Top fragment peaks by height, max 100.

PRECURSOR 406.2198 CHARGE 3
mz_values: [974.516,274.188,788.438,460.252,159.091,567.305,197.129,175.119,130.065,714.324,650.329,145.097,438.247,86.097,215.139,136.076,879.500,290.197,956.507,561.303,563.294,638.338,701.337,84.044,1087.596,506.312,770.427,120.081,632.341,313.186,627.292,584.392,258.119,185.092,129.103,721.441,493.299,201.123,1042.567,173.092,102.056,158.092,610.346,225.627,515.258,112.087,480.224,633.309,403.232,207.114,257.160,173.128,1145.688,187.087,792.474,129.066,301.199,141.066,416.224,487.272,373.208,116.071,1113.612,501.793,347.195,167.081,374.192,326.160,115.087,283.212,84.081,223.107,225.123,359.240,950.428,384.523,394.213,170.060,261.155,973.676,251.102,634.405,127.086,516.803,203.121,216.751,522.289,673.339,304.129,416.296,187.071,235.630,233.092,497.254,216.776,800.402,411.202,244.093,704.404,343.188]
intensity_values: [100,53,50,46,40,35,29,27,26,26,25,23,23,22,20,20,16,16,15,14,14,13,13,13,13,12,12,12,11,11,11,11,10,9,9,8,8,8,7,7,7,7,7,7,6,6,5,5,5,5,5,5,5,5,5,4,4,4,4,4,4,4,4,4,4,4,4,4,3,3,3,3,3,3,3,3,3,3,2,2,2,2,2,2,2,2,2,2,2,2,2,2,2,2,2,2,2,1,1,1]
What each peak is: y1 at 175.119 | y2 at 274.188 | y3 at 403.232 | y4 at 460.252 | y5 at 561.303 | y6 at 632.341 | y7 at 788.438 | y8 at 974.516 | y9 at 1087.596 | y1-NH3 at 158.092 | y2-NH3 at 257.160 | y7-H2O at 770.427 | y8-H2O at 956.507 | b2-H2O at 225.123 | b3-H2O at 411.202 | b4-H2O at 567.305 | b5-H2O at 638.338 | a1 at 102.056 | a2 at 215.139 | int(AT-CO) at 145.097 | int(AT) at 173.092 | int(GE) at 187.071 | int(WR) at 343.188 | Imm-E-H2O at 84.044 | Imm-L/I at 86.097 | Imm-R-NH3 at 112.087 | Imm-W at 159.091
Candidates, best first:
1) ELWRATGEVR 0.99
Elemental formula: C53H85N17O16
Precursor error: +1.3 ppm
Matched intensity: 53%
Cleavages seen: 9 of 9
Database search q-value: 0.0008
Observed mass: 1215.638 Da
Stretches of unproven order: none

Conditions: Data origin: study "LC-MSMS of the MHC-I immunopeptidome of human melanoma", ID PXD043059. Sample origin: Homo sapiens. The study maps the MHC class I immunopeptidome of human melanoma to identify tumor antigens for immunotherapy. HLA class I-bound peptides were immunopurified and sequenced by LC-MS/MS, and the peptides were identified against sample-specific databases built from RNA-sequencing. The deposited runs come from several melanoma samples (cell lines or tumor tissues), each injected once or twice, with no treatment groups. The sample: extract: MHC class I immunoprecipitated peptides. The peptides were not produced by a protease digestion step. Data were collected on orbitrap.